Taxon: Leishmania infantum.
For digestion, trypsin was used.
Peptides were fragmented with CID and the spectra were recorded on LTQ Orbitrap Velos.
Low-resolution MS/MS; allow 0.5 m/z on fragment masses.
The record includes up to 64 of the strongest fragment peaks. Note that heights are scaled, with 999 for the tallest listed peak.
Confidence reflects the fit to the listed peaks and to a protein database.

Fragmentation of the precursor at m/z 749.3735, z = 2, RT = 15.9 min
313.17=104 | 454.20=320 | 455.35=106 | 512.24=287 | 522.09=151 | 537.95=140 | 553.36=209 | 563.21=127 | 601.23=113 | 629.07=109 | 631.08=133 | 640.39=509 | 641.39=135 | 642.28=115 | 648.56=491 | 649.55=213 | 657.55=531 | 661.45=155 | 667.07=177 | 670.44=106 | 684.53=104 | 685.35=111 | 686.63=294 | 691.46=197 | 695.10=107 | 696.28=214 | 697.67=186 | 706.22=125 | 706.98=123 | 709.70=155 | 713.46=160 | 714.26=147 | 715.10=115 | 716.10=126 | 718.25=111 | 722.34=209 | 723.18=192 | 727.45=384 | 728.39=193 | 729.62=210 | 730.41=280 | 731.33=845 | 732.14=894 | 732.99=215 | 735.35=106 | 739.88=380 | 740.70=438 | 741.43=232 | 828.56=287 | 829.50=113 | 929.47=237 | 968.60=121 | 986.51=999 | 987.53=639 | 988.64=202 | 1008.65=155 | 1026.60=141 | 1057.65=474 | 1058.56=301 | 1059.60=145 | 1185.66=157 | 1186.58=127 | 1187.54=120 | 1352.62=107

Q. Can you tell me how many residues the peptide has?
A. Its length is 14 residues.

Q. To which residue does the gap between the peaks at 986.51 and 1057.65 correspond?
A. The step is 71.14; alanine (A) has residue mass 71.04 and matches it.

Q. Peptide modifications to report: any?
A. Yes. To be listed: carbamidomethylation on C12.

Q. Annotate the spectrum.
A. {"313.17": "b3", "454.20": "y3", "455.35": "y3 13C", "512.24": "b5", "553.36": "y4", "640.39": "y5", "641.39": "y5 13C", "648.56": "y12-H2O^2", "657.55": "y12^2", "670.44": "b7", "727.45": "y6", "728.39": "y6 13C", "740.70": "precursor-H2O^2", "828.56": "y7", "829.50": "y7 13C", "929.47": "y8", "986.51": "y9", "987.53": "y9 13C", "1026.60": "b11-H2O", "1057.65": "y10", "1058.56": "y10 13C", "1185.66": "y11"}

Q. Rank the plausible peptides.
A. LAQQAGTTSSVC(cam)FK
Assignment confidence: secure, 99%